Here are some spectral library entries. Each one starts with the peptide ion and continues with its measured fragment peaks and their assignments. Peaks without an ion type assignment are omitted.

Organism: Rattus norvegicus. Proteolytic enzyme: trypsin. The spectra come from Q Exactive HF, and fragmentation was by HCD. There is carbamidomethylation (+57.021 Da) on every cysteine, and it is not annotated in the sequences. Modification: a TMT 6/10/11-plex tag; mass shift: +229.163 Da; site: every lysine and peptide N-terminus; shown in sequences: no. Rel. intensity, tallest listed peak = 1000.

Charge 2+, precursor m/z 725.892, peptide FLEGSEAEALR
mz = 102.06, rel = 95, label = imm E
mz = 175.12, rel = 473, label = y1
mz = 230.17, rel = 1000, label = cleaved tag
mz = 349.24, rel = 101, label = a1
mz = 359.24, rel = 205, label = y3
mz = 377.24, rel = 235, label = b1
mz = 490.32, rel = 142, label = b2
mz = 559.32, rel = 171, label = y5
mz = 619.37, rel = 173, label = b3
mz = 832.42, rel = 214, label = y8
mz = 892.46, rel = 171, label = b6
mz = 961.46, rel = 140, label = y9
mz = 963.50, rel = 140, label = b7
mz = 1092.54, rel = 192, label = b8
mz = 1163.58, rel = 155, label = b9
P(correct): 99%

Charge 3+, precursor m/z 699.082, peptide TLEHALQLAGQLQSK
mz = 101.07, rel = 125, label = imm Q
mz = 110.07, rel = 300, label = imm H
mz = 230.17, rel = 302, label = cleaved tag
mz = 242.15, rel = 109, label = int. LQ
mz = 355.71, rel = 502, label = b4 2+
mz = 376.28, rel = 675, label = y1
mz = 391.22, rel = 677, label = b5 2+
mz = 447.77, rel = 401, label = b6 2+
mz = 463.31, rel = 439, label = y2
mz = 511.80, rel = 1000, label = b7 2+
mz = 568.34, rel = 358, label = b8 2+
mz = 573.35, rel = 256, label = b3
mz = 591.37, rel = 513, label = y3
mz = 603.86, rel = 140, label = b9 2+
mz = 696.40, rel = 121, label = b11 2+
mz = 704.45, rel = 340, label = y4
mz = 710.41, rel = 189, label = b4
mz = 781.45, rel = 223, label = b5
mz = 832.52, rel = 104, label = y5
mz = 889.53, rel = 513, label = y6
mz = 894.52, rel = 208, label = b6
mz = 960.57, rel = 344, label = y7
mz = 1022.58, rel = 87, label = b7
mz = 1073.65, rel = 155, label = y8
P(correct): 99%

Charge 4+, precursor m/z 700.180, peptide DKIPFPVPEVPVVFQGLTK
mz = 120.08, rel = 503, label = imm F
mz = 169.13, rel = 203, label = int. PV-CO
mz = 197.13, rel = 320, label = int. PV
mz = 230.17, rel = 442, label = cleaved tag
mz = 296.20, rel = 177, label = int. VPV
mz = 326.17, rel = 282, label = int. VPE
mz = 376.28, rel = 945, label = y1
mz = 477.33, rel = 549, label = y2
mz = 590.40, rel = 230, label = y3
mz = 628.39, rel = 815, label = b7 2+
mz = 647.43, rel = 840, label = y4
mz = 790.98, rel = 1000, label = b10 2+
mz = 889.04, rel = 188, label = b12 2+
mz = 922.55, rel = 232, label = y6
mz = 1255.79, rel = 219, label = b7
P(correct): 98%

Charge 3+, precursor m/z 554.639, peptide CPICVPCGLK
mz = 133.04, rel = 372, label = imm C(cam)
mz = 230.17, rel = 1000, label = cleaved tag
mz = 376.28, rel = 728, label = y1
mz = 390.20, rel = 315, label = b1
mz = 402.24, rel = 304, label = y5 2+
mz = 546.38, rel = 522, label = y3
mz = 600.33, rel = 470, label = b3
mz = 706.41, rel = 373, label = y4
mz = 760.37, rel = 473, label = b4
mz = 803.46, rel = 826, label = y5
mz = 859.43, rel = 230, label = b5
P(correct): 99%